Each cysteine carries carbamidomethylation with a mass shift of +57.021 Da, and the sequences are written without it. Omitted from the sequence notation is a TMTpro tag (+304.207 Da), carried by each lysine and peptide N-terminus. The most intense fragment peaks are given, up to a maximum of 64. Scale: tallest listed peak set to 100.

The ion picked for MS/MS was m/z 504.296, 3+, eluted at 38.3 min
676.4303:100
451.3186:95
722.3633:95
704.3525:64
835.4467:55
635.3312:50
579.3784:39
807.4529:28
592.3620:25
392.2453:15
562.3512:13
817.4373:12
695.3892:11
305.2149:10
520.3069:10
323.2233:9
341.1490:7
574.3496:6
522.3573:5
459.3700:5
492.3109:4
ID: SQDSLPQK - 99%
Elemental formula: C53[13C]14H113N13[15N]4O21
Protein: Alpha-mannosidase 2 (MAN2A1, Q16706)
Position in protein: 631-638
Organism: Homo sapiens
Measured neutral mass: 1509.866 Da
Order not shown by the fragments: none
Assignments: 305.21 whole tag | 392.25 b1 | 451.32 y1 | 492.31 a2 | 520.31 b2 | 562.35 y2-NH3 | 579.38 y2 | 635.33 b3 | 676.43 y3 | 704.35 b4-H2O | 722.36 b4 | 807.45 a5 | 817.44 b5-H2O | 835.45 b5

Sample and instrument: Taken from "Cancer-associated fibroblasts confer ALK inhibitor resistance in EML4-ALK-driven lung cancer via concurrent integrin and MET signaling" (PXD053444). The sample analysed here came from Homo sapiens. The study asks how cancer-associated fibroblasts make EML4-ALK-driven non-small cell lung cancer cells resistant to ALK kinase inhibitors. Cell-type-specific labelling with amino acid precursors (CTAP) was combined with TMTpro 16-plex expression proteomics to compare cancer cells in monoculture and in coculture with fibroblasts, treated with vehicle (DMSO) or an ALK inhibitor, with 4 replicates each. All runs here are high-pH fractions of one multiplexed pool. Sample conditions: run type: fraction series; extract: whole proteome (no phospho-enrichment); tmt channels: vehicle (DMSO) or ALK inhibitor (AL1), monoculture or coculture with fibroblasts, 4 replicates each; fraction: 12. The protease here was trypsin. Mass spectrometer used: Q Exactive.